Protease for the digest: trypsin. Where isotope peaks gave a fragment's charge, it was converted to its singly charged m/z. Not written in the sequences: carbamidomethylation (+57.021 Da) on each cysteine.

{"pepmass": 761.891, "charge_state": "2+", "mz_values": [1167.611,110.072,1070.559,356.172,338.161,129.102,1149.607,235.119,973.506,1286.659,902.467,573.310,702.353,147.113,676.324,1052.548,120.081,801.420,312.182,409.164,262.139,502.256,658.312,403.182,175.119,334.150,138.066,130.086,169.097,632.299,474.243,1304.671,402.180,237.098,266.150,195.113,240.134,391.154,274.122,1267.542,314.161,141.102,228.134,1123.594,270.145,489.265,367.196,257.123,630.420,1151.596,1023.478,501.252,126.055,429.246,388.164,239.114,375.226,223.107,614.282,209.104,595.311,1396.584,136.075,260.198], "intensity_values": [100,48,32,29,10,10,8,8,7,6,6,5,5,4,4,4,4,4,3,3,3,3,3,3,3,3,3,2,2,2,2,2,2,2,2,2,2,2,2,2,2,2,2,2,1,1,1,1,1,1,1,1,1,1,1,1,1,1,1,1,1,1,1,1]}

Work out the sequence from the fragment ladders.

The neutral mass calculated from the precursor m/z 761.891 and charge 2+ is 1521.767 Da.

y series, C-terminal residue first, counted from water plus a proton (19.018):
y1 175.119: +156.101 = R
y(n) 474.243: +299.124 = a gap, not read here
y(n) 573.310: +99.067 = V
y(n) 702.353: +129.043 = E
y(n) 801.420: +99.067 = V
y(n) 902.467: +101.047 = T
y(n) 973.506: +71.039 = A
y(n) 1070.559: +97.053 = P
y(n) 1167.611: +97.052 = P
y(n) 1304.671: +137.060 = H
Gap from the last y ion to MH+: 218.10 = maybe A + F; order not shown

Reading, N- to C-terminus: [218.10 Da]HPPATVEV[299.124 Da]R (unresolved stretches are given as masses).

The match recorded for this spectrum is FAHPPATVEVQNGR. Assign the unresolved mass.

218.10 = FA (calculated 218.106)
299.124 = QNG (calculated 299.123)
Its calculated mass is 1521.769 Da, and the precursor gives 1521.767.

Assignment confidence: 99%
Annotated peaks: 1167.611 is y11 | 110.072 is H immonium | 1070.559 is y10 | 356.172 is b3 | 338.161 is b3-H2O | 1149.607 is y11-H2O | 235.119 is internal-HP | 973.506 is y9 | 1286.659 is y12-H2O | 902.467 is y8 | 573.310 is y5 | 702.353 is y6 | 1052.548 is y10-H2O | 120.081 is F immonium | 801.420 is y7 | 175.119 is y1 | 169.097 is internal-PA | 474.243 is y4 | 1304.671 is y12 | 266.150 is internal-PPA | 195.113 is internal-PP | 141.102 is internal-PA-CO | 228.134 is internal-VQ | 270.145 is internal-PAT | 367.196 is internal-PPAT | 209.104 is internal-AH | 595.311 is internal-PPATVE